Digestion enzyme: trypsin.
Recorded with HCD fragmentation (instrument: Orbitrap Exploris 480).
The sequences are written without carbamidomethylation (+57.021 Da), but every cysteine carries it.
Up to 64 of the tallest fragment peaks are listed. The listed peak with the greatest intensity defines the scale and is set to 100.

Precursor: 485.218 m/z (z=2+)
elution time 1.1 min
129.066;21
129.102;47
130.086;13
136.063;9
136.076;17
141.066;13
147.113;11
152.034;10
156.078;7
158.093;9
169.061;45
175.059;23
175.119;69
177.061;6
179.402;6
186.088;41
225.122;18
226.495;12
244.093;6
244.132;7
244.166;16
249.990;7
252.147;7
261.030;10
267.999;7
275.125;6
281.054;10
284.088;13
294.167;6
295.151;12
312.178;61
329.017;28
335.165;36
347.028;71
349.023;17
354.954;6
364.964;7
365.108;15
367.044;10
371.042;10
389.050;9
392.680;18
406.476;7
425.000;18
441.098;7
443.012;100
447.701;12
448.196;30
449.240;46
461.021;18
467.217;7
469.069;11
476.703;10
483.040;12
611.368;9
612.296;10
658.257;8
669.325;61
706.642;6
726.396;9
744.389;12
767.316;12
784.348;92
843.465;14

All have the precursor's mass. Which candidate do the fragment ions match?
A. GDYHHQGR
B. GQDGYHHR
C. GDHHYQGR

It's B: GQDGYHHR. In terms of matched b and y ions, the counts are 1 for A, 10 for B and 1 for C.

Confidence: 0.99
Annotated peaks: 175.119 y1 +R, 312.178 y2 +H, 449.240 y3 +H, 612.296 y4 +Y, 669.325 y5 +G, 335.165 y5^2+, 784.348 y6 +D, 392.680 y6^2+, 186.088 b2 +GQ, 658.257 b6, 294.167 y2-H2O, 295.151 y2-NH3, 767.316 y6-NH3, 447.701 y7-H2O^2+, 448.196 y7-NH3^2+, 169.061 b2-NH3, 284.088 b3-NH3, 158.093 a2, 476.703 parent-NH3^2+, 244.093 internal QD, 275.125 internal HH, 136.076 Y immonium